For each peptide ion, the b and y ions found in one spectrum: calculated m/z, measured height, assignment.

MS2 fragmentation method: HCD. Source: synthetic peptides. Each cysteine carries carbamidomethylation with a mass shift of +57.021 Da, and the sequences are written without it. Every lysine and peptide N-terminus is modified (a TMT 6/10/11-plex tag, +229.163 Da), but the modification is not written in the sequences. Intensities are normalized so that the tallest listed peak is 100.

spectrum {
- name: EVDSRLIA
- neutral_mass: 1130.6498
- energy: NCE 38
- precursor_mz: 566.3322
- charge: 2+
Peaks
MZ=203.1390|INT=7 [y2] MZ=359.2128|INT=18 [b1] MZ=408.7243|INT=32 [b5^2+]
MZ=458.2812|INT=11 [b2] MZ=465.2663|INT=12 [b6^2+] MZ=472.3242|INT=2 [y4]
MZ=521.8083|INT=10 [b7^2+] MZ=559.3562|INT=100 [y5] MZ=573.3082|INT=98 [b3]
MZ=660.3402|INT=5 [b4] MZ=674.3832|INT=4 [y6] MZ=773.4516|INT=8 [y7]
}

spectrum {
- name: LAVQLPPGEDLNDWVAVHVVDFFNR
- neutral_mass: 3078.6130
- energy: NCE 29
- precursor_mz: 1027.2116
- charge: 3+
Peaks
MZ=175.1190|INT=6 [y1] MZ=289.1619|INT=1 [y2] MZ=343.2543|INT=8 [b1]
MZ=414.2914|INT=10 [b2] MZ=436.2303|INT=2 [y3] MZ=513.3598|INT=12 [b3]
MZ=517.2643|INT=11 [y8^2+] MZ=566.7985|INT=3 [y9^2+] MZ=583.2987|INT=23 [y4]
MZ=602.3171|INT=8 [y10^2+] MZ=641.4184|INT=40 [b4] MZ=651.8513|INT=4 [y11^2+]
MZ=698.3256|INT=10 [y5] MZ=744.8909|INT=5 [y12^2+] MZ=754.5024|INT=100 [b5]
MZ=797.3940|INT=21 [y6] MZ=802.4044|INT=1 [y13^2+] MZ=851.5552|INT=5 [b6]
MZ=859.4259|INT=2 [y14^2+] MZ=896.4625|INT=22 [y7] MZ=915.9680|INT=2 [y15^2+]
MZ=973.4814|INT=1 [y16^2+] MZ=1033.5214|INT=38 [y8] MZ=1092.5862|INT=5 [b18^2+]
MZ=1132.5898|INT=16 [y9] MZ=1134.6720|INT=6 [b9] MZ=1142.1204|INT=4 [b19^2+]
MZ=1163.5662|INT=23 [y20^2+] MZ=1203.6270|INT=35 [y10] MZ=1249.1681|INT=3 [b21^2+]
MZ=1249.6990|INT=13 [b10] MZ=1302.6953|INT=15 [y11] MZ=1362.7831|INT=5 [b11]
MZ=1476.8259|INT=2 [b12] MZ=1488.7747|INT=6 [y12] MZ=1591.8529|INT=11 [b13]
MZ=1603.8016|INT=2 [y13] MZ=1717.8445|INT=3 [y14] MZ=1877.0006|INT=2 [b15]
}

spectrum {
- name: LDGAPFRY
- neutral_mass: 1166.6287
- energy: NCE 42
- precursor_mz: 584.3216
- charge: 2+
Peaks
MZ=182.0812|INT=4 [y1] MZ=338.1823|INT=3 [y2] MZ=343.2543|INT=11 [b1]
MZ=458.2812|INT=36 [b2] MZ=493.7847|INT=3 [b7^2+] MZ=515.3027|INT=43 [b3]
MZ=582.3035|INT=9 [y4] MZ=586.3398|INT=100 [b4] MZ=653.3406|INT=3 [y5]
MZ=683.3926|INT=6 [b5] MZ=710.3621|INT=70 [y6] MZ=825.3890|INT=9 [y7]
MZ=830.4610|INT=10 [b6]
}

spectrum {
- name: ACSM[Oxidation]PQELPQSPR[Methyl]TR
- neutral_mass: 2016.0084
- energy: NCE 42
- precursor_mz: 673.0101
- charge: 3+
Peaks
MZ=175.1190|INT=33 [y1] MZ=272.1717|INT=14 [y4^2+] MZ=276.1666|INT=17 [y2]
MZ=301.2073|INT=47 [b1] MZ=315.6877|INT=8 [y5^2+] MZ=428.2434|INT=89 [y7^2+]
MZ=461.2380|INT=44 [b2] MZ=484.7854|INT=51 [y8^2+] MZ=543.3362|INT=7 [y4]
MZ=548.2700|INT=99 [b3] MZ=613.3360|INT=29 [y10^2+] MZ=630.3682|INT=9 [y5]
MZ=661.8624|INT=33 [y11^2+] MZ=695.3054|INT=100 [b4] MZ=758.4268|INT=7 [y6]
MZ=855.4796|INT=81 [y7] MZ=968.5636|INT=8 [y8] MZ=1097.6062|INT=7 [y9]
}

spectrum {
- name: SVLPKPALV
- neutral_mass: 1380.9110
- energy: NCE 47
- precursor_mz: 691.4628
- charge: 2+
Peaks
MZ=231.1703|INT=18 [y2] MZ=302.2074|INT=2 [y3] MZ=317.2022|INT=99 [b1]
MZ=399.2602|INT=11 [y4] MZ=416.2707|INT=100 [b2] MZ=492.3363|INT=18 [b5^2+]
MZ=529.3547|INT=60 [b3] MZ=540.8627|INT=1 [b6^2+] MZ=576.3813|INT=4 [b7^2+]
MZ=626.4075|INT=2 [b4] MZ=756.5181|INT=4 [y5] MZ=853.5709|INT=8 [y6]
MZ=966.6549|INT=2 [y7]
}

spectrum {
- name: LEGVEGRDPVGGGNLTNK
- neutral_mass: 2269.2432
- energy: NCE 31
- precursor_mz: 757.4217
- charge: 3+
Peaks
MZ=343.2543|INT=1 [b1] MZ=376.2757|INT=1 [y1] MZ=472.2969|INT=1 [b2]
MZ=485.7796|INT=1 [b7^2+] MZ=490.3187|INT=1 [y2] MZ=495.2825|INT=1 [y8^2+]
MZ=529.3184|INT=1 [b3] MZ=543.2931|INT=4 [b8^2+] MZ=591.3663|INT=1 [y3]
MZ=591.8195|INT=1 [b9^2+] MZ=593.3431|INT=1 [y10^2+] MZ=628.3867|INT=1 [b4]
MZ=641.3536|INT=1 [b10^2+] MZ=650.8566|INT=1 [y11^2+] MZ=669.8644|INT=1 [b11^2+]
MZ=698.3751|INT=1 [b12^2+] MZ=704.4504|INT=1 [y4] MZ=726.8859|INT=1 [b13^2+]
MZ=757.4178|INT=100 [y13^2+] MZ=783.9073|INT=1 [b14^2+] MZ=814.4508|INT=1 [b6]
MZ=818.4933|INT=1 [y5] MZ=821.9391|INT=1 [y14^2+] MZ=840.4493|INT=1 [b15^2+]
MZ=871.4733|INT=1 [y15^2+] MZ=875.5148|INT=1 [y6] MZ=890.9732|INT=1 [b16^2+]
MZ=899.9841|INT=1 [y16^2+] MZ=932.5363|INT=1 [y7] MZ=947.9946|INT=1 [b17^2+]
MZ=964.5054|INT=1 [y17^2+] MZ=989.5577|INT=1 [y8] MZ=1085.5789|INT=1 [b8]
MZ=1185.6790|INT=2 [y10] MZ=1281.7001|INT=1 [b10] MZ=1300.7058|INT=1 [y11]
}